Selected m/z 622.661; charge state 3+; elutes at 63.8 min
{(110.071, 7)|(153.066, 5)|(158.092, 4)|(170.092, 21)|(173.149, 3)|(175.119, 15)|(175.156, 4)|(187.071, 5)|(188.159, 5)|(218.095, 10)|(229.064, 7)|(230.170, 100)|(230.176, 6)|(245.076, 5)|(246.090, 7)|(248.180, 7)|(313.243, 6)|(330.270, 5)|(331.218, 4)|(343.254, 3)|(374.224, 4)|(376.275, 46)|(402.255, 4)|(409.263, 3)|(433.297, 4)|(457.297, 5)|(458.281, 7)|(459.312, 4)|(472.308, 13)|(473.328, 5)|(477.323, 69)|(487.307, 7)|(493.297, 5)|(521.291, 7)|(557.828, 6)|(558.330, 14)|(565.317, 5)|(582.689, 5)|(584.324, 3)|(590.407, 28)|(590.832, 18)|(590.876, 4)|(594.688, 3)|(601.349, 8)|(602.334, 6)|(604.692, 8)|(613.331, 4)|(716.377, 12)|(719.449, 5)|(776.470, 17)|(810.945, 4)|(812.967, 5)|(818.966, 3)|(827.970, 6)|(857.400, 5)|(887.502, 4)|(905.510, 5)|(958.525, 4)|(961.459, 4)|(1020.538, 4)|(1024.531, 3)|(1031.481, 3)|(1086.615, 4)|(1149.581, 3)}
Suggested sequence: NMNK(+229.16)EDEGEITK(+229.16) (high, 99%)
PTMs: a TMT 6/10/11-plex tag on K4 and a TMT 6/10/11-plex tag on K12
Theoretical neutral mass: 1864.9606 Da
Share of listed intensity explained: 56%
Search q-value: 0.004
Measured neutral mass: 1864.961 Da
Ions assigned: {"376.275": "y1+", "477.323": "y2+", "590.407": "y3+", "719.449": "y4+", "776.470": "y5+", "905.510": "y6+", "1020.538": "y7+", "1149.581": "y8+", "810.945": "y10++", "246.090": "b2+", "961.459": "b6+", "459.312": "y2-H2O+", "887.502": "y6-H2O+", "229.064": "b2-NH3+", "218.095": "a2+", "584.324": "int(K(+229.16)ED-H2O)", "601.349": "int(NK(+229.16)E)", "602.334": "int(K(+229.16)ED)", "716.377": "int(NK(+229.16)ED)", "230.170": "cleaved tag"}

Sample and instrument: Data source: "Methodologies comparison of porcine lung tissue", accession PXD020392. Sampled organism(s): Sus scrofa domesticus. Experimental condition: material: lung tissue; tmt mix: control and hydrogen sulfide inhalation lung samples; fraction: fraction 4. Protein digestion was performed with trypsin. MS2 spectra: HCD, acquired on Orbitrap Fusion Lumos.